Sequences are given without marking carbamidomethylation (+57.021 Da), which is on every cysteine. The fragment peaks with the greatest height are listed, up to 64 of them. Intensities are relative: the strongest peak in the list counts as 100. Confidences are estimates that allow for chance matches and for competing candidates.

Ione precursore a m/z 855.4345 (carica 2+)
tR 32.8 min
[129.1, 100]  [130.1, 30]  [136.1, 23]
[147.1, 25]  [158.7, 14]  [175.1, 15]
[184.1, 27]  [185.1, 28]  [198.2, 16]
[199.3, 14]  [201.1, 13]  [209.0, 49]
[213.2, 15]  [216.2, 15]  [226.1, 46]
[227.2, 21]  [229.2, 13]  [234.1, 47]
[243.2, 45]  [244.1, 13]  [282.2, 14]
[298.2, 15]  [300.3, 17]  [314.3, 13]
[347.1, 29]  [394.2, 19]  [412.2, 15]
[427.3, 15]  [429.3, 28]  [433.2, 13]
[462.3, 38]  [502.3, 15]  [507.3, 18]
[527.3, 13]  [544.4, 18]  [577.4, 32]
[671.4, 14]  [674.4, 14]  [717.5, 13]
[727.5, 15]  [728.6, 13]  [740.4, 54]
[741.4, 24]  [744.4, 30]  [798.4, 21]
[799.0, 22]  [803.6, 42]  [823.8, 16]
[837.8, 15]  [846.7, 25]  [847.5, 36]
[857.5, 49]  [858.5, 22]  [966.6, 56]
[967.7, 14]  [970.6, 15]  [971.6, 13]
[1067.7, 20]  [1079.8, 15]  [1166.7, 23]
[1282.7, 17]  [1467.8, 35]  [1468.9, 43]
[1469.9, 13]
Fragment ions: 129.1 (y1-H2O), 136.1 (imm(Y)), 147.1 (y1), 216.2 (y2-H2O), 226.1 (b2-NH3), 234.1 (y2), 243.2 (b2), 282.2 (b3-H2O), 300.3 (b3), 412.2 (b4-NH3), 427.3 (y7^2), 429.3 (b4), 462.3 (y4), 527.3 (b5-NH3), 544.4 (b5), 577.4 (y5), 727.5 (b7-NH3), 740.4 (y6), 741.4 (y6+i), 744.4 (b7), 846.7 (parent-H2O^2), 857.5 (b8), 858.5 (b8+i), 966.6 (y8), 967.7 (y8+i), 970.6 (b9), 1079.8 (y9), 1166.7 (y10), 1467.8 (y13)
Peptide matches:
#1 NKGEDSLIIYDDLSK | 0.99
Molecular formula: C74H120N18O28; Monoisotopic mass: 1708.8519 Da; Mass error: +1.5 ppm; From protein: ATP synthase subunit alpha (atpA, P57122); Residues: 251-265; Measured neutral mass: 1708.854 Da

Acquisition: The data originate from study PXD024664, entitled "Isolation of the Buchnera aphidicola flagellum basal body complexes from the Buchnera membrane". The sample was obtained from Buchnera aphidicola str. APS (Acyrthosiphon pisum). Digestion enzyme: trypsin. Measured on Orbitrap Fusion. Fragments were measured at unit resolution, so match them within 0.5 m/z.